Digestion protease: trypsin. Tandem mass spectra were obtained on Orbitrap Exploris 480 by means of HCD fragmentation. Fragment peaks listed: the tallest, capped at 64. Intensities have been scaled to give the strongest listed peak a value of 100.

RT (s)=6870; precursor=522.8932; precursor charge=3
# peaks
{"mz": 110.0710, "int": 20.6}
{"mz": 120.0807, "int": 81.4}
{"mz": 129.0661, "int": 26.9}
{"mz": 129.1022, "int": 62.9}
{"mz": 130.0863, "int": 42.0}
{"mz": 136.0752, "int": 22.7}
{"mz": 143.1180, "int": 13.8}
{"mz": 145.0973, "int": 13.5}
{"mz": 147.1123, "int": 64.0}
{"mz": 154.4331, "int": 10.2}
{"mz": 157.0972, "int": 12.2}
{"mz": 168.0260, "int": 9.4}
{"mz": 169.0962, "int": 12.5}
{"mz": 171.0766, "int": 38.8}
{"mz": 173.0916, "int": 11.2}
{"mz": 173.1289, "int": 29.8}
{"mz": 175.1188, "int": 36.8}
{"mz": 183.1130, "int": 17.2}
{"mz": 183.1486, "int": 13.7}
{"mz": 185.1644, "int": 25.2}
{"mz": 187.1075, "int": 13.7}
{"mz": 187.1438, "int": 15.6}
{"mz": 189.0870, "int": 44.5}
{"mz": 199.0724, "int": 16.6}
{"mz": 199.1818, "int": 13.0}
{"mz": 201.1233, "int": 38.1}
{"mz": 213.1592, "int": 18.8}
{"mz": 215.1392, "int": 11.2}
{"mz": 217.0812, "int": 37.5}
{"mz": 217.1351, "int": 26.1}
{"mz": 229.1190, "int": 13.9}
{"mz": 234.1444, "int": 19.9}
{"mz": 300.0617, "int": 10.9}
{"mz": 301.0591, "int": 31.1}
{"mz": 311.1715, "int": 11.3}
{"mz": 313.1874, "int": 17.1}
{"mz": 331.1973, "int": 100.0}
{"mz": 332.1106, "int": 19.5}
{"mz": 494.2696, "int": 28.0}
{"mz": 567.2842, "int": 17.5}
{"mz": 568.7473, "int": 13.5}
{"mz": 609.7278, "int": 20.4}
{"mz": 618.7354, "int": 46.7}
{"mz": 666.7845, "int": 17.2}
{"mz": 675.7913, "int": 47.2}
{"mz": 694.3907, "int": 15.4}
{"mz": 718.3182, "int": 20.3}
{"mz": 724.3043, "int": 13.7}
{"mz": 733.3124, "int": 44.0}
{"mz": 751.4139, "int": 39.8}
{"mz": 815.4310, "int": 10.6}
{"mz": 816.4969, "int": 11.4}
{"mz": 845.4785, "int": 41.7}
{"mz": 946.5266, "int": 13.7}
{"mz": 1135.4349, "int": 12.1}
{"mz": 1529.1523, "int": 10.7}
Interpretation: TDDVFSIASFDPSK with a calcium ion in place of two protons (+37.947 Da) (unlocalised) [probable, 90%]
Explained peaks: [(120.08, "imm. F"), (129.10, "y1-H2O"), (130.09, "y1-NH3"), (147.11, "y1"), (157.10, "y3-H2O^2+"), (173.13, "int. SI-CO"), (183.11, "int. SI-H2O"), (189.09, "a2"), (199.07, "b2-H2O"), (201.12, "int. SI"), (217.08, "b2"), (234.14, "y2"), (313.19, "y3-H2O"), (331.20, "y3"), (332.11, "b3"), (568.75, "y10^2+"), (666.78, "y12-H2O^2+"), (675.79, "y12^2+"), (724.30, "y13-H2O^2+"), (733.31, "y13^2+")]